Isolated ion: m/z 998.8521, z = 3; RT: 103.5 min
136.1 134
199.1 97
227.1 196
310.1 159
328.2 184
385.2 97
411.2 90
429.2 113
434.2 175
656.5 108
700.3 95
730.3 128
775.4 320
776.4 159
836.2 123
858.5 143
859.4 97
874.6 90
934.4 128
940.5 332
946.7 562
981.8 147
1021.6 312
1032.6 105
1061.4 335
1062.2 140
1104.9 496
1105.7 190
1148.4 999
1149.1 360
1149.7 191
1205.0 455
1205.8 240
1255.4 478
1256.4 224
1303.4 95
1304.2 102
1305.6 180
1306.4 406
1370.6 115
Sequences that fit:
1) ASPETTLSSGFFVAVIERVEVPSSASQAK	90%
Modifications: none | Molecular formula: C132H212N34O45 | Calculated monoisotopic mass: 2993.5346 Da | Matched intensity: 53% | From protein: Isoform 2 of 28S rRNA (cytosine-C(5))-methyltransferase (NSUN5, Q96P11-2) | Residues: 407-435 | Precursor neutral mass: 2993.534 Da | Order taken from the database: A1-E4, S9-G10, F11-V13, A14-V21, P22-K29
Peaks accounted for: [(328.2, "y3-H2O"), (385.2, "b4"), (700.3, "b7"), (775.4, "y8"), (776.4, "y8 13C"), (836.2, "y16++"), (874.6, "y9 or b9"), (946.7, "y27+++ or b18++"), (1032.6, "y19++"), (1061.4, "y20++ or b20++"), (1104.9, "y21++"), (1148.4, "y22++"), (1205.0, "y23++"), (1255.4, "y24++"), (1305.6, "y25++"), (1370.6, "y26++ or y13-NH3")]

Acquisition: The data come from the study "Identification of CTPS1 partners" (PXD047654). Sample from Homo sapiens. Proteolysis: trypsin. Spectra were recorded on Orbitrap Fusion using HCD fragmentation. Low-resolution MS/MS; allow 0.5 m/z on fragment masses.